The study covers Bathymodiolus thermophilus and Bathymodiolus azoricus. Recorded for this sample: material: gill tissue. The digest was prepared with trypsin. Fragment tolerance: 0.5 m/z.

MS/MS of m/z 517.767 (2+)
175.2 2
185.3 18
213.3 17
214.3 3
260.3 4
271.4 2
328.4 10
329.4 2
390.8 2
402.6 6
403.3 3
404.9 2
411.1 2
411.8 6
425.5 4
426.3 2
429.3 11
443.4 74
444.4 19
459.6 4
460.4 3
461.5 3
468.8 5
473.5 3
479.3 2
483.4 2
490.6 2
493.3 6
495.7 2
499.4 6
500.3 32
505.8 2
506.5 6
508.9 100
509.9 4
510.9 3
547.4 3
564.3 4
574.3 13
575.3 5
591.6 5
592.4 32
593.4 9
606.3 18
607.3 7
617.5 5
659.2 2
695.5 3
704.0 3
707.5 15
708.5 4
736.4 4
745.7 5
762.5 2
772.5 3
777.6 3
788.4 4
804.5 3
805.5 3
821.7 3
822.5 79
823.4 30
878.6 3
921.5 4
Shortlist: {"LVDTYPNGR": "99%"}
Molecular formula: C45H71N13O15
Monoisotopic mass: 1033.5193 Da
Explained intensity: 73%
Cleavages seen: 6 of 8
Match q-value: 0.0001
Observed mass: 1033.519 Da
Residues whose order the peaks leave open: P6-G8
Fragment annotation: 175.2 -> y1, 443.4 -> y4, 606.3 -> y5, 707.5 -> y6, 822.5 -> y7, 921.5 -> y8, 213.3 -> b2, 328.4 -> b3, 429.3 -> b4, 592.4 -> b5, 804.5 -> y7-H2O, 805.5 -> y7-NH3, 574.3 -> b5-H2O, 185.3 -> a2, 508.9 -> parent-H2O^2, 444.4 -> y4 13C, 575.3 -> b5-H2O 13C, 593.4 -> b5 13C, 607.3 -> y5 13C, 708.5 -> y6 13C, 823.4 -> y7 13C